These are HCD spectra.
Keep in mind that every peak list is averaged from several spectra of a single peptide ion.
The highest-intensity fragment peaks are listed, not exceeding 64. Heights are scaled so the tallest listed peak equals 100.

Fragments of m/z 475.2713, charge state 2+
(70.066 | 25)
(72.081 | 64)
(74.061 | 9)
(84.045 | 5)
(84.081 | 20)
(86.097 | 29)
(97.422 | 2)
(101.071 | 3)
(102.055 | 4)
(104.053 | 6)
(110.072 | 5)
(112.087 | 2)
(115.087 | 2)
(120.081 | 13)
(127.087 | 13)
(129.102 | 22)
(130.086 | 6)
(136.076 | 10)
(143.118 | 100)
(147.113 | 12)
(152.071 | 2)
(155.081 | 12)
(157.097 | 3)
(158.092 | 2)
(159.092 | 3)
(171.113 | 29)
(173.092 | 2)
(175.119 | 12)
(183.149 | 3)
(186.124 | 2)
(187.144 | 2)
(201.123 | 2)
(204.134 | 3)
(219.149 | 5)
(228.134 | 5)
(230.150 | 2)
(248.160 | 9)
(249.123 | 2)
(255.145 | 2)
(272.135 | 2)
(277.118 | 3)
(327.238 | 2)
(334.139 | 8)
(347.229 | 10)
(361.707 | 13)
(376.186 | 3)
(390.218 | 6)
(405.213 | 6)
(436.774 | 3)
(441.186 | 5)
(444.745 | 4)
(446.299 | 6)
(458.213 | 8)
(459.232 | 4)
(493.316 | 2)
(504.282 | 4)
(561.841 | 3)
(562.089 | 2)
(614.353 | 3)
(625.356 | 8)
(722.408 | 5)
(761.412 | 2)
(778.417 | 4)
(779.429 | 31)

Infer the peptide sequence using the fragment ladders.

From precursor m/z 475.2713 and charge 2+, the neutral mass comes to 948.528 Da.

y ions, from the C-terminus, starting at water plus a proton (19.018):
y1 147.113: +128.095 = K
y2 248.160: +101.047 = T
y3 347.229: +99.069 = V
y4 446.299: +99.070 = V
y5 625.356: +179.057 = Y(+15.99)
y6 722.408: +97.052 = P
y7 779.429: +57.021 = G
From: last y ion; to: whole peptide (MH+); difference: 170.11 = tentatively A + V, or G + L/I, order unknown

In the b series, reading runs from the N-terminus and begins at a proton (1.007):
b2 171.113: +170.106 = tentatively A + V, or G + L/I, order unknown
b3 228.134: +57.021 = G

What the steps support is {170.106}GPY[Oxidation]VVTK; they leave the rest open.

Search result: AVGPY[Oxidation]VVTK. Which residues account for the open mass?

Gap 170.106 -> AV (170.106)
Peptide mass: 948.528 Da (calculated).

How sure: almost certain, 99%
Peaks accounted for: 70.066 is imm P, 72.081 is imm V, 74.061 is imm T, 84.081 is imm K-NH3, 127.087 is internal-GP-CO, 129.102 is y1-H2O, 130.086 is y1-NH3, 136.076 is imm Y, 143.118 is a2, 147.113 is y1, 155.081 is internal-GP, 157.097 is internal-VG, 171.113 is b2, 201.123 is internal-VT, 228.134 is b3, 230.150 is y2-H2O, 248.160 is y2, 249.123 is internal-PY[Oxidation]-CO, 277.118 is internal-PY[Oxidation], 334.139 is internal-GPY[Oxidation], 347.229 is y3, 361.707 is y6(2+), 376.186 is internal-PY[Oxidation]V, 390.218 is y7(2+), 446.299 is y4, 625.356 is y5, 722.408 is y6, 761.412 is y7-H2O, 779.429 is y7